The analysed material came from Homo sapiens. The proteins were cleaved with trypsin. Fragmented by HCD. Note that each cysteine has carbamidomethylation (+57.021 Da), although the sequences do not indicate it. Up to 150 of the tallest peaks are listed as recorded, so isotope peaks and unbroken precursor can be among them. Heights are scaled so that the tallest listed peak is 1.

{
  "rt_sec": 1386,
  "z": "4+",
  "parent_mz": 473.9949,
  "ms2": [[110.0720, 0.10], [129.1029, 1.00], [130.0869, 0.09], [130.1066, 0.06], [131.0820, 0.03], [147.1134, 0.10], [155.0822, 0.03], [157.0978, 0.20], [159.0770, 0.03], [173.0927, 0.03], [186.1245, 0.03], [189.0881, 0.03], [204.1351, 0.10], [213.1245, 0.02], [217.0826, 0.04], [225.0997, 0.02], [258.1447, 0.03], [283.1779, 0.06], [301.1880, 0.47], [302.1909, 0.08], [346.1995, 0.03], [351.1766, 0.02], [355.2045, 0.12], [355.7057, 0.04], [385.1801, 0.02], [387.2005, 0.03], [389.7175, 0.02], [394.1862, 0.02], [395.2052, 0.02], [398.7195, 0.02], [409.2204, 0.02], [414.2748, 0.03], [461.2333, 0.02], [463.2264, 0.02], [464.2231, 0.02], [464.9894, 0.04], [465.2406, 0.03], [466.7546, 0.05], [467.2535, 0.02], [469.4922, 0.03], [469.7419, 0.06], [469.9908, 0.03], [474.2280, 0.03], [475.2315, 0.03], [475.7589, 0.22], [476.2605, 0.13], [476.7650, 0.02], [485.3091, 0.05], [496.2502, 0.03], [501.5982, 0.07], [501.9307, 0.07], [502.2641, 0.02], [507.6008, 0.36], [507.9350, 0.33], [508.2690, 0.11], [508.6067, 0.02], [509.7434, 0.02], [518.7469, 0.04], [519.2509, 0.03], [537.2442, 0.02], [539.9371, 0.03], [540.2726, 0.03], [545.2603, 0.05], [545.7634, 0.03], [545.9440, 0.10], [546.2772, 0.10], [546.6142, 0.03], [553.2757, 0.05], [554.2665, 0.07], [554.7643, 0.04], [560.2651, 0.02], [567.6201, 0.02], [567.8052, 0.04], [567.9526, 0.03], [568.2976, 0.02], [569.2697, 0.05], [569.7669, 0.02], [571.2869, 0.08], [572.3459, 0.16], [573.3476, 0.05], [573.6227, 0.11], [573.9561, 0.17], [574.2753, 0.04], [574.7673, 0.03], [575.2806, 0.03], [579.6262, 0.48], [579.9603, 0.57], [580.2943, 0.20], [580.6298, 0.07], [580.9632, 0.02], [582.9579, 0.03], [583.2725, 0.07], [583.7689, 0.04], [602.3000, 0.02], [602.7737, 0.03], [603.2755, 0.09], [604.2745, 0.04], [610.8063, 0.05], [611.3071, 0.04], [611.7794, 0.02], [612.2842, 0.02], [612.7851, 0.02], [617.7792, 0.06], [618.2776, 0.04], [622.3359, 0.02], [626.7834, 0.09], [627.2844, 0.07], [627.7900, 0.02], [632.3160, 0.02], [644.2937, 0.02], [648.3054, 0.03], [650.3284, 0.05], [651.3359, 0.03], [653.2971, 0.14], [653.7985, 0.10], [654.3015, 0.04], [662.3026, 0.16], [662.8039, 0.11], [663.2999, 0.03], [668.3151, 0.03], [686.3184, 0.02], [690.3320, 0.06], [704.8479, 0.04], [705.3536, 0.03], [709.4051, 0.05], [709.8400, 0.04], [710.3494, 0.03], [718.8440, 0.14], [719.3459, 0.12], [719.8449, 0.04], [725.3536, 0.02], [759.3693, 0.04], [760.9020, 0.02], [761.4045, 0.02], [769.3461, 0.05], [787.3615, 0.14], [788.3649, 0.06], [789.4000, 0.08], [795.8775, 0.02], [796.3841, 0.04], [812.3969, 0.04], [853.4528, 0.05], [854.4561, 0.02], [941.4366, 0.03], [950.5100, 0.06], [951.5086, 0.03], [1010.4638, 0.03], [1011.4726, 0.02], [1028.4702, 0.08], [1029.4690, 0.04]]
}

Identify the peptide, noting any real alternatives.
  GVTDTREPSPGSHSALPGK (0.99)

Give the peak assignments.
imm(H): 110.0720
a2: 129.1029
y1-NH3: 130.0869
a2 isotope: 130.1066
internal-SA-CO: 131.0820
y1: 147.1134
internal-PG: 155.0822
b2: 157.0978
internal-SA: 159.0770
y2-H2O: 186.1245
internal-TD-CO: 189.0881
y2: 204.1351
internal-TD: 217.0826
internal-SH: 225.0997
b3: 258.1447
y3-H2O: 283.1779
y3: 301.1880
y3 isotope: 302.1909
y7-H2O++: 346.1995
y7++: 355.2045
y7++ isotope: 355.7057
internal-TRE: 387.2005
y8-H2O++: 389.7175
y8++: 398.7195
internal-HSAL: 409.2204
y4: 414.2748
b9-H2O++: 463.2264
y10-H2O++: 466.7546
y10-H2O++ isotope: 467.2535
p-H2O++++: 469.4922
p-NH3++++: 469.7419
p-NH3++++ isotope: 469.9908
y10++: 475.7589
y10++ isotope: 476.2605
y10++ 2nd isotope: 476.7650
y5: 485.3091
y15+++: 507.6008
y15+++ isotope: 507.9350
y15+++ 2nd isotope: 508.2690
y15+++ 3rd isotope: 508.6067
internal-PGSHSA: 537.2442
y16+++: 545.9440
y16+++ isotope: 546.2772
y16+++ 2nd isotope: 546.6142
y12++: 567.8052
y6: 572.3459
y6 isotope: 573.3476
y17+++: 579.6262
y17+++ isotope: 579.9603
y17+++ 2nd isotope: 580.2943
y17+++ 3rd isotope: 580.6298
b18+++: 582.9579
y13++: 632.3160
y7: 709.4051
b7: 759.3693
y15++: 760.9020
y15++ isotope: 761.4045
y9: 853.4528
y9 isotope: 854.4561
y10: 950.5100
y10 isotope: 951.5086

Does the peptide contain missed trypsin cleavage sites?
Count: 1. Location: after R6.